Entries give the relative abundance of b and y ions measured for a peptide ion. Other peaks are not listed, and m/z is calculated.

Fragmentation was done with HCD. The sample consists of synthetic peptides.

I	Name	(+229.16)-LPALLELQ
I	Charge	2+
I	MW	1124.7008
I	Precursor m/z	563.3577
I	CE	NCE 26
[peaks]
147.076 340 = y1
260.160 230 = y2
343.254 50 = b1
389.203 20 = y3
511.344 50 = b3
624.428 410 = b4
737.512 300 = b5
866.555 999 = b6
979.639 420 = b7

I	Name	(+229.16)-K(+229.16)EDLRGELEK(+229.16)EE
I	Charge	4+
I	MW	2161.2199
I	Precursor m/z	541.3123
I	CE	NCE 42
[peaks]
148.060 70 = y1
277.103 10 = y2
294.218 60 = b1++
358.739 90 = b2++
367.566 60 = b5+++
386.573 20 = b6+++
416.252 999 = b3++
429.587 110 = b7+++
467.282 30 = b8+++
472.794 90 = b4++
510.296 80 = b9+++
550.845 20 = b5++
579.356 40 = b6++
587.428 30 = b1
609.830 20 = y8++
634.361 230 = y3
643.877 60 = b7++
666.372 579 = y9++
700.419 30 = b8++
723.885 30 = y10++
763.404 120 = y4
764.940 100 = b9++
831.498 130 = b3
876.488 70 = y5
943.569 10 = b10++
1005.530 20 = y6
1062.552 70 = y7

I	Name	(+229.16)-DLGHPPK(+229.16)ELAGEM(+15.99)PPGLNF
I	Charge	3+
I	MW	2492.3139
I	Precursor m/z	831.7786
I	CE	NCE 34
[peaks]
166.086 60 = y1
280.129 110 = y2
326.684 80 = b4++
345.197 220 = b1
393.213 10 = y3
458.281 110 = b2
515.303 250 = b3
547.287 150 = y5
602.366 60 = b7++
644.340 679 = y6
652.362 709 = b4
666.887 160 = b8++
723.429 170 = b9++
749.414 50 = b5
758.948 210 = b10++
787.459 190 = b11++
851.980 999 = b12++
925.498 470 = b13++
1051.061 30 = b16++
1107.603 20 = b17++
1702.953 20 = b12

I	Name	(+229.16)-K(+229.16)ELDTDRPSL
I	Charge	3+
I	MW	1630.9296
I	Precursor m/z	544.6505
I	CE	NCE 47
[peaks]
132.102 90 = y1
219.134 190 = y2
294.218 140 = b1++
316.187 400 = y3
358.739 529 = b2++
415.281 170 = b3++
472.288 619 = y4
472.794 999 = b4++
523.318 110 = b5++
580.832 639 = b6++
587.315 50 = y5
587.428 40 = b1
688.362 340 = y6
716.471 40 = b2
803.389 100 = y7
916.473 70 = y8
944.582 20 = b4
1045.516 50 = y9
1160.656 30 = b6